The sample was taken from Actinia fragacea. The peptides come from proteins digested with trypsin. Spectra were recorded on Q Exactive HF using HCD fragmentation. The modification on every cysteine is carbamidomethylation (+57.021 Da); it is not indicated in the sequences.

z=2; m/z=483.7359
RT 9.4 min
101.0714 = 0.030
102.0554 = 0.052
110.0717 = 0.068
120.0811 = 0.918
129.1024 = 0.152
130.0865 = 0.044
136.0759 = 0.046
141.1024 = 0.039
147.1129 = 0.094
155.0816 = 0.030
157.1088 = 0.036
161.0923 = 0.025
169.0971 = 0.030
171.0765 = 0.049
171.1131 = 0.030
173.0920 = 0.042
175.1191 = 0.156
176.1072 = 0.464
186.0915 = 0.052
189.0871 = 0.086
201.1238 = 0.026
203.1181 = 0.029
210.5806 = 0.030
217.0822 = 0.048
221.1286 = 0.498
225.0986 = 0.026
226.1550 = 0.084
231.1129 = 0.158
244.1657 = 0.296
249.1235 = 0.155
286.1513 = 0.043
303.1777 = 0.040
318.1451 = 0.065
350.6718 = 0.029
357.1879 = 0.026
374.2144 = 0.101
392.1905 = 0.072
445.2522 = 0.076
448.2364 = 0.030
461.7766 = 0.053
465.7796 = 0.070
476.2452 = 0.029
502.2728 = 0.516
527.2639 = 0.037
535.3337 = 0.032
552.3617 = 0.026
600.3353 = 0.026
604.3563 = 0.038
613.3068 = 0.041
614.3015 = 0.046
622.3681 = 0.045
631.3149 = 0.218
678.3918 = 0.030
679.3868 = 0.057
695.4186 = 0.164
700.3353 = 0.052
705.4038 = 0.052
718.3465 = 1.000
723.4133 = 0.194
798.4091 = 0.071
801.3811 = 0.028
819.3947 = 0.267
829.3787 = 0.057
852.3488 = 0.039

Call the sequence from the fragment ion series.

From precursor m/z 483.7359 and charge 2+, the neutral mass comes to 965.457 Da.

Reading from the C-terminal end, the y series starts at water plus a proton (19.018):
y1 175.1191: +156.1013 = R
y2 303.1777: +128.0586 = Q
y3 374.2144: +71.0367 = A
y4 445.2522: +71.0378 = A
y5 502.2728: +57.0206 = G
y6 631.3149: +129.0421 = E
y7 718.3465: +87.0316 = S
y8 819.3947: +101.0482 = T
Interval from the last y ion to the full peptide (MH+): 147.07 = F

Peptide match FTSEGAAQR; calc. mass 965.457 Da.

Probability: 0.99
Ions assigned: 101.0714 Q immonium, 102.0554 E immonium, 120.0811 F immonium, 157.1088 y1-18, 161.0923 int TS-28, 171.0765 int TS-18, 175.1191 y1, 189.0871 int TS, 217.0822 int SE, 221.1286 a2, 231.1129 b2-18, 249.1235 b2, 286.1513 y2-17, 303.1777 y2, 318.1451 b3-18, 350.6718 y7-18^2+, 357.1879 y3-17, 374.2144 y3, 445.2522 y4, 502.2728 y5, 613.3068 y6-18, 631.3149 y6, 700.3353 y7-18, 718.3465 y7, 801.3811 y8-18, 819.3947 y8
Likely interfering peptide: RPLPASTPK (2+), giving 147.1129 y1, 244.1657 y2, 535.3337 b5, 600.3353 y6, 622.3681 b6, 723.4133 b7